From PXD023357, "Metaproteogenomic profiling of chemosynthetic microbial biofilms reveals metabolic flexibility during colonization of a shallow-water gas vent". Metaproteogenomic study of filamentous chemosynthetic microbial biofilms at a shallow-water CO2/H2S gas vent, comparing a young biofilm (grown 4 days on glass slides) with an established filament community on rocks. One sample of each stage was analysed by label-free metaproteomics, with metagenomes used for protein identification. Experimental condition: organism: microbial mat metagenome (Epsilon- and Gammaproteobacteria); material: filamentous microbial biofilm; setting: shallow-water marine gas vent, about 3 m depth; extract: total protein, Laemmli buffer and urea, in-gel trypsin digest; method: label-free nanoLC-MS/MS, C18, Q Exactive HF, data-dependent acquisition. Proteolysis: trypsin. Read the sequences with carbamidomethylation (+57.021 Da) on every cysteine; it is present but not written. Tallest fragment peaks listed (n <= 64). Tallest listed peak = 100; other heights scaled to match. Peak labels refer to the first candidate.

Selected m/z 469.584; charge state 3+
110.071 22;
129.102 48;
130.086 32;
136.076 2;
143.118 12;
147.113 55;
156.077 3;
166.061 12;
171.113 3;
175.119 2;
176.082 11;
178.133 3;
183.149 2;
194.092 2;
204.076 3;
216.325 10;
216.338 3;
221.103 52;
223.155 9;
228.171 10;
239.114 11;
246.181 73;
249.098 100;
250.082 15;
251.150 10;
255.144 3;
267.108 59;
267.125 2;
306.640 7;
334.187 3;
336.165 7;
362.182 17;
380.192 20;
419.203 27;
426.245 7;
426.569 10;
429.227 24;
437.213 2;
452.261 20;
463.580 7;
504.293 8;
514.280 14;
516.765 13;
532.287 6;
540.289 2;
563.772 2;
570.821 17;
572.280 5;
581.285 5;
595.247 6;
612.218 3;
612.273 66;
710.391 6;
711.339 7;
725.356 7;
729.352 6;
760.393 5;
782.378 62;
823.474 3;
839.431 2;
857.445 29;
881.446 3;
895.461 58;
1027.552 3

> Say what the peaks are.
  110.071 Imm-H
  129.102 y1-H2O
  130.086 y1-NH3
  143.118 internal LG-CO
  147.113 y1
  171.113 internal LG
  223.155 internal HL-CO
  228.171 y2-H2O
  239.114 a2
  246.181 y2
  249.098 b2-H2O
  251.150 internal HL
  267.108 b2
  362.182 b3-H2O
  380.192 b3
  419.203 b4-H2O
  426.569 y11+++
  429.227 y7++
  437.213 b4
  463.580 prec-H2O+++
  514.280 y9++
  532.287 b5-H2O
  570.821 y10++
  572.280 b10-H2O++
  581.285 b10++
  612.273 internal PNRED
  711.339 internal PNREDV
  760.393 y6
  839.431 y7-H2O
  857.445 y7
  1027.552 y9

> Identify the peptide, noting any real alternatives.
EHLGLPNREDVK
Probability correct: 99%